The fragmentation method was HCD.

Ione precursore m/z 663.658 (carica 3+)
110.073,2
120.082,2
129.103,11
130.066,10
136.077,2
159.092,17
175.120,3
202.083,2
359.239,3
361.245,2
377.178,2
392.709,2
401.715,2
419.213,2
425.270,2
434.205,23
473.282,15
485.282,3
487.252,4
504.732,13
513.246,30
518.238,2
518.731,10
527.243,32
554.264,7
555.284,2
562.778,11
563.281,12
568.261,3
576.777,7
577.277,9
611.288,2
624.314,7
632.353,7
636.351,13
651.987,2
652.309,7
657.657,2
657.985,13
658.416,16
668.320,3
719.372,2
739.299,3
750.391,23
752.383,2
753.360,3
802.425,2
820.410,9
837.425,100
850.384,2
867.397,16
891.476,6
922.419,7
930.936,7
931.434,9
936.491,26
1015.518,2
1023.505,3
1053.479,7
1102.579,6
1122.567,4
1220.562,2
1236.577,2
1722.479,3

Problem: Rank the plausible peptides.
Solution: KGSVDHENWVSNYNALR, probability 99%

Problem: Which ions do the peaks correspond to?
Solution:
mz,ion
837.425,y7
527.243,b9++
936.491,y8
750.391,y6
434.205,b8++
159.092,imm(W)
867.397,b8
473.282,y4
636.351,y5
657.985,p-NH3+++
518.731,b9-NH3++
931.434,y16++ isotope
820.410,y7-NH3
577.277,b10++ isotope
930.936,y16++
576.777,b10++
1053.479,b9
922.419,y16-NH3++
624.314,b6
1122.567,y9
487.252,b5
175.120,y1
753.360,b7
568.261,b10-NH3++
668.320,b12-H2O++
359.239,y3
419.213,y7++
611.288,b11-H2O++
518.238,b9-H2O++
850.384,b8-NH3
377.178,b7++
657.657,p-H2O+++
202.083,int. SN
136.077,imm(Y)
110.073,imm(H)

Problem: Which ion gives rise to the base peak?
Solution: The peak at m/z 837.425 belongs to y7, i.e. the last 7 residues (SNYNALR), charge 1+.

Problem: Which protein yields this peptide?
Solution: Soluble calcium-activated nucleotidase 1 (CANT1, Q8WVQ1), residues 254 to 270.